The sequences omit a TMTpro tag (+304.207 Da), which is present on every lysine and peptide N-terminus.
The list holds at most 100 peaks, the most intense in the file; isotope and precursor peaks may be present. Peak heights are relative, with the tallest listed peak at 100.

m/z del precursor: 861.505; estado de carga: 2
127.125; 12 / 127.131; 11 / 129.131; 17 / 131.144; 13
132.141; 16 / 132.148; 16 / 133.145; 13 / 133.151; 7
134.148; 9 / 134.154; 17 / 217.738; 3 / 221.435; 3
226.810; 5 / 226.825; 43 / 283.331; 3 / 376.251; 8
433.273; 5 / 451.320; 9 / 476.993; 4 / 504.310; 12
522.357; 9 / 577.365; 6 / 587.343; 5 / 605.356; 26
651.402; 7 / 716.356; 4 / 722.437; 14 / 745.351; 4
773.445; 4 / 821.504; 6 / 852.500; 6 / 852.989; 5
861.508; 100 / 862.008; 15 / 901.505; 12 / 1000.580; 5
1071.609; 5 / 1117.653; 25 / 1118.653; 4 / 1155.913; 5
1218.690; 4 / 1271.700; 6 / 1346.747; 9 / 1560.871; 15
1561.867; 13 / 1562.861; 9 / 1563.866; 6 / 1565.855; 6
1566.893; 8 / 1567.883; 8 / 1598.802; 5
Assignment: AGATPAQVAEAK
Conf.: very high, 99%
Cleavages seen: 10 of 11 | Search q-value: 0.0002 | Precursor neutral mass: 1720.995 Da
Peak labels: 451.320: y1, 522.357: y2, 651.402: y3, 722.437: y4, 821.504: y5, 1117.653: y8, 1218.690: y9, 1346.747: y11, 376.251: b1, 433.273: b2, 504.310: b3, 605.356: b4, 773.445: b6, 901.505: b7, 1000.580: b8, 1071.609: b9, 1271.700: b11, 587.343: b4-H2O, 577.365: a4, 852.500: precursor-H2O^2, 852.989: precursor-NH3^2, 861.508: precursor^2, 127.125: tag reporter, 127.131: tag reporter, 129.131: tag reporter, 131.144: tag reporter, 132.141: tag reporter, 132.148: tag reporter, 133.145: tag reporter, 133.151: tag reporter, 134.148: tag reporter, 134.154: tag reporter, 862.008: precursor^2 iso1, 1118.653: y8 iso1

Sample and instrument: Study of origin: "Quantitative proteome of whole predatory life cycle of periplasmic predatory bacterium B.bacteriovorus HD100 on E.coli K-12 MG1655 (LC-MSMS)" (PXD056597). Biological source: Bdellovibrio bacteriovorus HD100. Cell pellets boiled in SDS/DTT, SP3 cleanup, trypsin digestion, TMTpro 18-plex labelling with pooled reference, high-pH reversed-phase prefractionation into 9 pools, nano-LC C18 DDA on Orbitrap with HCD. Enzyme: trypsin. Acquisition instrument: Orbitrap Fusion Lumos.